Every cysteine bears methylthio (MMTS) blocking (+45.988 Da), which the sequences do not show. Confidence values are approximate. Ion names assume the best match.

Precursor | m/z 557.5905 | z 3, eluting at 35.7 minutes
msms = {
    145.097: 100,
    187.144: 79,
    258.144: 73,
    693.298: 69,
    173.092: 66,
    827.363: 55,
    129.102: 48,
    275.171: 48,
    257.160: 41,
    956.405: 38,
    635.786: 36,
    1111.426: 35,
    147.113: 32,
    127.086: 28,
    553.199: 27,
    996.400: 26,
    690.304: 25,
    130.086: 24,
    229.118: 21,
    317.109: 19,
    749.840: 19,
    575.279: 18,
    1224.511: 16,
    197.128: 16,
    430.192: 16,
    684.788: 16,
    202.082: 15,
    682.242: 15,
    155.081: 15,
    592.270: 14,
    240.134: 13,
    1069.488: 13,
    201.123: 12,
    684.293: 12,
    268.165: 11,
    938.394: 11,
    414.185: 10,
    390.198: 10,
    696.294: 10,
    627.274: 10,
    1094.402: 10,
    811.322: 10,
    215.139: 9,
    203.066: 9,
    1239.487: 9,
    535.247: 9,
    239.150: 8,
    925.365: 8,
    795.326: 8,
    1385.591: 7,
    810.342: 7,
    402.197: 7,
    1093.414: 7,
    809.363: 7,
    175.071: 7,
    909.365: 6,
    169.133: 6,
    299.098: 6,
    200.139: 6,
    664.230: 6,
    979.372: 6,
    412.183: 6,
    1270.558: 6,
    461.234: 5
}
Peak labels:
y1-H2O 129.102
y1-NH3 130.086
a2 145.097
y1 147.113
b2-H2O 155.081
b2 173.092
int DS-CO 175.071
int TI-CO 187.144
int TI-H2O 197.128
int ID-CO 201.123
int SN 202.082
int DS 203.066
int TI 215.139
int ID 229.118
y2-H2O 257.160
y2-NH3 258.144
b3-H2O 268.165
y2 275.171
int DSN-H2O 299.098
int DSN 317.109
y3 390.198
y7++ 414.185
int IDSN 430.192
y4 461.234
y9++ 535.247
y5 575.279
y10++ 592.270
y11-NH3++ 627.274
y11++ 635.786
y12-H2O++ 684.293
y12-NH3++ 684.788
y6 690.304
y12++ 693.298
y13++ 749.840
y7-NH3 810.342
y7 827.363
y8-H2O 938.394
y8 956.405
y9 1069.488
y11 1270.558
y12 1385.591
Best hit: ATIDSNLEHDNADQK
Est. probability: 99%
Modifications: none | Molecular formula: C67H107N21O29 | Theoretical neutral mass: 1669.7544 Da | Precursor mass error: -2.8 ppm | Share of listed intensity explained: 79% | Cleavages seen: 13 of 14 | Measured neutral mass: 1669.750 Da

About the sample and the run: Taxon: Marchantia polymorpha. Protease for the digest: trypsin. The instrument in this experiment was Orbitrap Exploris 480; ions were fragmented by HCD.